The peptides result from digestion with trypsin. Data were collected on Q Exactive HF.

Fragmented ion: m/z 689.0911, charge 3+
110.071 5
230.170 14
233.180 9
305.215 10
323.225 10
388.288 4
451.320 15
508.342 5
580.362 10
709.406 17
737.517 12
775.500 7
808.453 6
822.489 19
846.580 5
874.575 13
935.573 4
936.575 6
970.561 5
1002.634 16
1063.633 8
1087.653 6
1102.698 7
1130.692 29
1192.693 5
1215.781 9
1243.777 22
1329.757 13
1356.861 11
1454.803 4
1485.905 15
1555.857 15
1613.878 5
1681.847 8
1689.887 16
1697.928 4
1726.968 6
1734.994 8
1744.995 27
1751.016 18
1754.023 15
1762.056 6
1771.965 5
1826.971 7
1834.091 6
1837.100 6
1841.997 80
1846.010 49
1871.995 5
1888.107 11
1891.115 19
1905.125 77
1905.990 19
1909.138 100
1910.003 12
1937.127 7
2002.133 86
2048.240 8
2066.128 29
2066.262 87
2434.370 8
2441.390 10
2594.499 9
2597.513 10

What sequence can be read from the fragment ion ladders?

In neutral form, the 3+ precursor at m/z 689.0911 has a mass of 2064.251 Da.

The y ladder begins at 19.018 (water plus a proton) and is read from the C-terminus:
y1 451.320: +432.302 = K(+304.21)
y2 580.362: +129.042 = E
y3 709.406: +129.044 = E
y4 822.489: +113.083 = L/I
y5 935.573: +113.084 = L/I
y6 1063.633: +128.060 = Q
From the last y ion up to MH+: 1001.63 = a gap, not read here

From the N-terminus, the b series, with one proton (1.007) as its origin:
b1 737.517: +736.510 = K(+304.21) with the terminal +304.21
b2 874.575: +137.058 = H
b3 1002.634: +128.059 = Q
b4 1130.692: +128.058 = Q
b5 1243.777: +113.085 = L/I
b6 1356.861: +113.084 = L/I
b7 1485.905: +129.044 = E
Remainder from the last b ion to MH+ minus water: 561.34 = a gap that fits E + K(+304.21) (order open)

This spectrum was matched to [TMTpro]-K[TMTpro]HQQLLEEK[TMTpro], which has a computed mass of 2064.251 Da. The ladders do not distinguish L from I.

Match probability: 99%
Explained peaks:
110.071: imm(H)
305.215: cleaved tag
451.320: y1
580.362: y2
709.406: y3
737.517: b1
822.489: y4
846.580: a2
874.575: b2
935.573: y5
1002.634: b3
1063.633: y6
1102.698: a4
1130.692: b4
1215.781: a5
1243.777: b5
1356.861: b6
1485.905: b7